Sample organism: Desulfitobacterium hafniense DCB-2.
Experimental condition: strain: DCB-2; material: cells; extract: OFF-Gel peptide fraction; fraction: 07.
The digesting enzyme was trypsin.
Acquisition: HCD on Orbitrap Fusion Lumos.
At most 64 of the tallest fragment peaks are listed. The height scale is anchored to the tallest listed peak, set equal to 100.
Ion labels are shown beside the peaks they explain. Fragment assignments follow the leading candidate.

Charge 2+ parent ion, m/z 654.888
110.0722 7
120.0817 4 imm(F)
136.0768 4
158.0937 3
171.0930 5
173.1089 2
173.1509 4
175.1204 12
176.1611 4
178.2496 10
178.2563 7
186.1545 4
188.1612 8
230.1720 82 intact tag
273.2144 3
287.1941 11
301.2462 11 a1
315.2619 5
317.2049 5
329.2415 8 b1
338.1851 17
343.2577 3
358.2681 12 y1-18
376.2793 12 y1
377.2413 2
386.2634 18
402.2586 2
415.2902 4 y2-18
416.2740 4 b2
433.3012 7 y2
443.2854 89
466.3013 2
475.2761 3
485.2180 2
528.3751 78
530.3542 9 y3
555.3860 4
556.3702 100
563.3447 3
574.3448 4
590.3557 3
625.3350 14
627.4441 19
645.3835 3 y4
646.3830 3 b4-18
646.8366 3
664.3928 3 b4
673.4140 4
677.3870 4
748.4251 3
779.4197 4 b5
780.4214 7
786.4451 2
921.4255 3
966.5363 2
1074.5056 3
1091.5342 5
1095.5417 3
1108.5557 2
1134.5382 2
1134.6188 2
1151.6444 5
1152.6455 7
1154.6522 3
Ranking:
* [+229.1629]-VSTFDPGK[+229.1629]	0.90
Formula: C54[13C]8H99N11[15N]2O17; Calculated monoisotopic mass: 1307.7491 Da; Share of listed intensity explained: 24%; Source protein: Polysulphide reductase NrfD (Dhaf_0260, B8G0Q9); Taxon: Desulfitobacterium hafniense; Observed mass: 1307.761 Da; Stretches of unproven order: T3-F4